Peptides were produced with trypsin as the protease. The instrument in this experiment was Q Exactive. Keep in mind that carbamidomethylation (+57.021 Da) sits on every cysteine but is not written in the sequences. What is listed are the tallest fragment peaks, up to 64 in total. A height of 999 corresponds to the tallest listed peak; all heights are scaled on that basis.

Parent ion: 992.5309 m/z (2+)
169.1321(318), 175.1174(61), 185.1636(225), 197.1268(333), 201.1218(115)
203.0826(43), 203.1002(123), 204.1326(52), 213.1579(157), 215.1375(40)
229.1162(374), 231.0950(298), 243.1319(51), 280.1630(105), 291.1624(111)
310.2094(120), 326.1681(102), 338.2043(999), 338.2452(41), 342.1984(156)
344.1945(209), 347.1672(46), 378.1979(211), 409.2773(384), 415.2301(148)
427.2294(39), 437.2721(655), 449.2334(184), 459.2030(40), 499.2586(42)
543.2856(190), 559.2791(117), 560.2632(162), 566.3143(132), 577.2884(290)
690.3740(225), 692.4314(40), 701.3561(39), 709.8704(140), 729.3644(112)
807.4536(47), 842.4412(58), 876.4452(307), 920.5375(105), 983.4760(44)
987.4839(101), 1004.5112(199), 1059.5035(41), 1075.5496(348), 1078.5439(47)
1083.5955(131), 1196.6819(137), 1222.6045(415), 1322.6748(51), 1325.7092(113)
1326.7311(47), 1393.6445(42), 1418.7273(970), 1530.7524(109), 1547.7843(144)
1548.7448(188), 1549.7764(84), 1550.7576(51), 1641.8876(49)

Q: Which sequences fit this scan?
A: [Gln->pyro-Glu]-QILVEPVFAQWIQASSGK (very strong, 99%)

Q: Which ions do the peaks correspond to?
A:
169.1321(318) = unassigned, 175.1174(61) = unassigned, 185.1636(225) = internal LV-CO, 197.1268(333) = a2, 201.1218(115) = internal VE-CO
203.0826(43) = unassigned, 203.1002(123) = unassigned, 204.1326(52) = y2, 213.1579(157) = internal LV, 215.1375(40) = unassigned
229.1162(374) = internal VE, 231.0950(298) = unassigned, 243.1319(51) = unassigned, 280.1630(105) = unassigned, 291.1624(111) = y3
310.2094(120) = a3, 326.1681(102) = internal VEP, 338.2043(999) = b3, 338.2452(41) = unassigned, 342.1984(156) = internal LVE
344.1945(209) = internal PVF, 347.1672(46) = internal FAQ, 378.1979(211) = y4, 409.2773(384) = a4, 415.2301(148) = internal PVFA
427.2294(39) = unassigned, 437.2721(655) = b4, 449.2334(184) = y5, 459.2030(40) = unassigned, 499.2586(42) = internal AQWI
543.2856(190) = internal PVFAQ, 559.2791(117) = y6-H2O, 560.2632(162) = y6-NH3, 566.3143(132) = b5, 577.2884(290) = y6
690.3740(225) = y7, 692.4314(40) = unassigned, 701.3561(39) = y13-NH3^2, 709.8704(140) = y13^2, 729.3644(112) = internal PVFAQW
807.4536(47) = unassigned, 842.4412(58) = unassigned, 876.4452(307) = y8, 920.5375(105) = unassigned, 983.4760(44) = unassigned
987.4839(101) = y9-NH3, 1004.5112(199) = y9, 1059.5035(41) = unassigned, 1075.5496(348) = y10, 1078.5439(47) = unassigned
1083.5955(131) = unassigned, 1196.6819(137) = unassigned, 1222.6045(415) = y11, 1322.6748(51) = unassigned, 1325.7092(113) = unassigned
1326.7311(47) = unassigned, 1393.6445(42) = unassigned, 1418.7273(970) = y13, 1530.7524(109) = y14-NH3, 1547.7843(144) = y14
1548.7448(188) = unassigned, 1549.7764(84) = unassigned, 1550.7576(51) = unassigned, 1641.8876(49) = unassigned

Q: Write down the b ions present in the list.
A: b3, b4 and b5.